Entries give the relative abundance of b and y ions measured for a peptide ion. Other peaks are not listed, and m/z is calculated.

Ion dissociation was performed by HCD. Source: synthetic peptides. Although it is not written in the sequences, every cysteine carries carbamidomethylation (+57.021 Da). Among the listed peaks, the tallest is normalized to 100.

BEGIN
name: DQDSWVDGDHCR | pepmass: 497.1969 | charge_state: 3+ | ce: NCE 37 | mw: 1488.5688
m/z;intensità;assegnazione
175.119;23;y1
236.608;17;y3^2
244.093;21;b2
294.121;6;y4^2
322.632;31;y5^2
335.150;26;y2
359.120;6;b3
380.146;39;y6^2
429.680;28;y7^2
472.209;79;y3
587.235;10;y4
644.257;65;y5
759.284;100;y6
858.352;57;y7
END

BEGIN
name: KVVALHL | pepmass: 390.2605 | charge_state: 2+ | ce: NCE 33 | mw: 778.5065
m/z;intensità;assegnazione
132.102;5;y1
228.171;5;b2
269.161;100;y2
324.713;4;b6^2
327.239;2;b3
382.245;21;y3
398.276;4;b4
453.282;15;y4
511.360;16;b5
552.350;32;y5
648.419;2;b6
651.419;18;y6
END

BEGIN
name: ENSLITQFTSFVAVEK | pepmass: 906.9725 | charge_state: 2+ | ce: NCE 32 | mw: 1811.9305
m/z;intensità;assegnazione
147.113;13;y1
244.093;22;b2
276.155;17;y2
331.125;51;b3
375.224;16;y3
444.209;24;b4
446.261;42;y4
545.329;17;y5
557.293;8;b5
692.398;13;y6
779.430;18;y7
880.477;31;y8
1027.546;48;y9
1155.604;23;y10
1256.652;100;y11
1369.736;31;y12
1482.820;3;y13
END

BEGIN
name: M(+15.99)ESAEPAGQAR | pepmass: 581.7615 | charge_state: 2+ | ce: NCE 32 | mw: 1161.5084
m/z;intensità;assegnazione
175.119;5;y1
277.085;32;b2
300.167;8;y6^2
364.117;10;b3
431.236;4;y4
435.154;5;b4
564.197;4;b5
599.326;100;y6
728.369;24;y7
799.406;28;y8
886.438;51;y9
1015.480;5;y10
END